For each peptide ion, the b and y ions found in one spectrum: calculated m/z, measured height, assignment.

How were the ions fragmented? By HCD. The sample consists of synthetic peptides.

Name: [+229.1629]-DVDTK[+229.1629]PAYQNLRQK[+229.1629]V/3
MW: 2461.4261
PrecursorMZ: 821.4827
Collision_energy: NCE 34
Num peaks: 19
345.20 78 b1
444.27 18 b2
475.34 8 y2
509.30 19 b5^2
559.29 100 b3
593.35 12 b7^2
603.40 21 y3
660.34 15 b4
674.90 7 y9^2
723.42 37 y10^2
738.91 12 b9^2
902.05 9 y11^2
952.58 53 y12^2
1010.09 12 y13^2
1017.60 12 b5
1059.63 27 y14^2
1114.69 9 y7
1277.75 8 y8
1445.84 33 y10

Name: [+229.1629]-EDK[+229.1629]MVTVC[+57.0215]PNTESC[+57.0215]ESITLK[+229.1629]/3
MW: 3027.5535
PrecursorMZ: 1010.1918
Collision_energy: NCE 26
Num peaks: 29
376.28 38 y1
474.24 12 b2
481.77 8 b4^2
489.36 20 y2
531.31 15 b5^2
581.83 10 b6^2
590.41 50 y3
631.36 35 b7^2
703.49 12 y4
711.38 100 b8^2
790.52 22 y5
804.41 58 y12^2
816.93 25 b10^2
867.45 15 b11^2
884.43 22 y13^2
919.57 12 y6
931.97 35 b12^2
975.49 20 b13^2
1055.50 12 b14^2
1061.61 10 b5
1079.60 10 y7
1120.03 22 b15^2
1163.54 10 b16^2
1166.63 22 y8
1220.08 15 b17^2
1261.72 12 b7
1295.67 8 y9
1421.75 10 b8
1607.81 8 y12

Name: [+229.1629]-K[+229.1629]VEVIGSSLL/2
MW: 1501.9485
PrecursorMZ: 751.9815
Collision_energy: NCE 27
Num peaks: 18
245.19 7 y2
332.22 2 y3
419.25 1 y4
476.27 3 y5
514.35 29 b5^2
542.86 11 b6^2
586.38 30 b7^2
587.43 3 b1
589.36 6 y6
629.89 78 b8^2
686.43 100 b9^2
688.42 2 y7
815.54 4 b3
914.61 7 b4
1027.69 10 b5
1084.71 3 b6
1171.75 4 b7
1258.78 3 b8

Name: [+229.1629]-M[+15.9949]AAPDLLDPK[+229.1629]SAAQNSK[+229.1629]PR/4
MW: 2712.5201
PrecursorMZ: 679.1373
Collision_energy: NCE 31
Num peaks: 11
519.28 3 b3
548.00 100 y11^3
586.34 2 y12^3
661.73 12 y14^3
731.36 5 b5
732.42 2 y16^3
779.78 2 y18^3
821.49 3 y11^2
844.44 2 b6
879.01 2 y12^2
1072.55 17 b8

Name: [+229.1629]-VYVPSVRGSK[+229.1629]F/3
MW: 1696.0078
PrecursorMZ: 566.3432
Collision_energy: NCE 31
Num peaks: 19
166.09 3 y1
329.24 29 b1
412.25 5 y5^2
461.79 6 y6^2
492.30 34 b2
515.82 38 b7^2
523.34 7 y2
544.33 7 b8^2
553.83 30 y8^2
591.37 87 b3
603.36 17 y9^2
610.38 12 y3
667.40 62 y4
684.90 100 y10^2
688.42 5 b4
775.46 35 b5
874.52 6 b6
1106.65 17 y8
1368.78 3 y10

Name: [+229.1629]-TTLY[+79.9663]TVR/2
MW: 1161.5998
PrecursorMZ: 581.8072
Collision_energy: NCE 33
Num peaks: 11
175.12 100 y1
274.19 10 y2
331.22 26 b1
432.27 10 b2
545.35 26 b3
618.26 6 y4
731.35 15 y5
788.38 25 b4
832.40 27 y6
889.43 39 b5
988.50 36 b6

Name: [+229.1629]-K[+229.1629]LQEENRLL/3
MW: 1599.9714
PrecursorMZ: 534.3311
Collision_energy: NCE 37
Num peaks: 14
132.10 18 y1
245.19 15 y2
294.22 52 b1^2
350.76 44 b2^2
401.29 23 y3
414.79 69 b3^2
479.31 79 b4^2
515.33 71 y4
543.83 100 b5^2
600.85 66 b6^2
644.37 32 y5
773.42 22 y6
901.47 25 y7
1014.56 30 y8

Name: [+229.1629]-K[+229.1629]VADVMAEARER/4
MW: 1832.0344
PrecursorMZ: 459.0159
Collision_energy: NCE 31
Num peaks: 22
175.12 11 y1
266.15 100 y4^2
294.22 6 b1^2
304.16 3 y2
343.75 4 b2^2
366.19 2 y6^2
379.27 3 b3^2
431.71 2 y7^2
436.78 58 b4^2
481.25 26 y8^2
486.32 39 b5^2
510.63 4 b10^3
531.30 1 y4
538.76 3 y9^2
551.84 21 b6^2
553.65 10 b11^3
574.28 5 y10^2
587.36 17 b7^2
623.81 4 y11^2
651.88 25 b8^2
660.34 1 y5
731.38 1 y6